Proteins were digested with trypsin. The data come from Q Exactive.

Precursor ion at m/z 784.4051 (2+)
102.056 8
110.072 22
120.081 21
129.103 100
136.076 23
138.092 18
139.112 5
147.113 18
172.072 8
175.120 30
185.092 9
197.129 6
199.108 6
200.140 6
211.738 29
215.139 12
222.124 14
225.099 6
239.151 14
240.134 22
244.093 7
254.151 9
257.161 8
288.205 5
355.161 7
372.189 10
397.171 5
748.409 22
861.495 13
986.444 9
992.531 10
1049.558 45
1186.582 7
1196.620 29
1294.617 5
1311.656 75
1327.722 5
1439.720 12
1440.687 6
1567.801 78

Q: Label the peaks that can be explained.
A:
y1: 175.120
y2: 288.205
y6: 748.409
y7: 861.495
y8: 992.531
y9: 1049.558
y10: 1196.620
y11: 1311.656
y12: 1439.720
b2: 257.161
b3: 372.189
y11-NH3: 1294.617
b2-H2O: 239.151
b2-NH3: 240.134
b3-NH3: 355.161
precursor: 1567.801
internal QD: 244.093
imm(F): 120.081

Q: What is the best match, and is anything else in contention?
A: KQDFGMIQNAFIR
Reliability: 99%

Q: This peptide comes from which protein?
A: Stress response protein SCP2 (yceC, P81100), residues 128 to 140.

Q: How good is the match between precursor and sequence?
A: Against the calculated m/z of 784.4061, the error is -1.3 ppm.

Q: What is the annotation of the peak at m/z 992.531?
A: The ion y8 gives the peak at m/z 992.531; it corresponds to the last 8 residues (MIQNAFIR), charge 1+.